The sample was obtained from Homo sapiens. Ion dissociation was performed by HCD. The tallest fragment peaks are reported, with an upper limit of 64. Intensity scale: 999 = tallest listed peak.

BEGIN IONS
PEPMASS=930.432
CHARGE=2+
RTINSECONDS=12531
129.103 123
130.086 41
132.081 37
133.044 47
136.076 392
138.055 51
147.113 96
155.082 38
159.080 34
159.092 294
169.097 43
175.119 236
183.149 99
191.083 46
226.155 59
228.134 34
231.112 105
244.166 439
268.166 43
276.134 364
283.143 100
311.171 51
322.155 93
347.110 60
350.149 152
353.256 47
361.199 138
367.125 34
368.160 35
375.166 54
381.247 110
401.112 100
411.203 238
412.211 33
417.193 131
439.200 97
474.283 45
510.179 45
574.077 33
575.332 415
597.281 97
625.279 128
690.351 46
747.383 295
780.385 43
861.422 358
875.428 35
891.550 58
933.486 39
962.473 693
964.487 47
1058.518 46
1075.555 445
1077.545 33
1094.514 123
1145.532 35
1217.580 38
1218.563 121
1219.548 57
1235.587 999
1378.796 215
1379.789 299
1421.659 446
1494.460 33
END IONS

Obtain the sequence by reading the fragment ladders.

Precursor m/z = 930.432, charge = 2+, neutral mass = 1858.849 Da.

For the y series, read from the C-terminus and start from water plus a proton (19.018):
y1 175.119: +156.101 = R
y2 361.199: +186.080 = W
y3 474.283: +113.084 = L/I
y4 575.332: +101.049 = T
y6 747.383: +172.051 = a gap (could be D + G, in either order)
y7 861.422: +114.039 = N
y8 962.473: +101.051 = T
y9 1075.555: +113.082 = L/I
y10 1235.587: +160.032 = C(+57.02)
y11 1421.659: +186.072 = W
Spacing between the final y ion and MH+: 438.20 = a gap, not read here

Here is the b series, read from the N-terminus and starting from a proton (1.007):
b 276.134: +275.127 = a gap (could be F + Q, or K + M(+15.99), in either order)
b 439.200: +163.066 = Y
b 625.279: +186.079 = W

Putting the steps together: {275.127}YWC(cam)LTN{172.051}TLWR. This is not a full sequence. Each L may be isoleucine.

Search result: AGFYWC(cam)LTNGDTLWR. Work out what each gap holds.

- AGF: calculated 275.127, observed 275.127
- GD: calculated 172.048, observed 172.051
Its calculated mass is 1858.846 Da, and the precursor gives 1858.849.

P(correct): 0.99
Explained peaks:
1235.587 y10
962.473 y8
1421.659 y11
1075.555 y9
575.332 y4
136.076 Imm-Y
276.134 b3
861.422 y7
747.383 y6
159.092 Imm-W
411.203 a4
175.119 y1
350.149 int(YW)
361.199 y2
625.279 b5
1218.563 y10-NH3
597.281 a5
439.200 b4
322.155 int(YW-CO)
133.044 Imm-C(cam)
474.283 y3
510.179 int(YWC(cam))
1217.580 y10-H2O
368.160 int(GFY)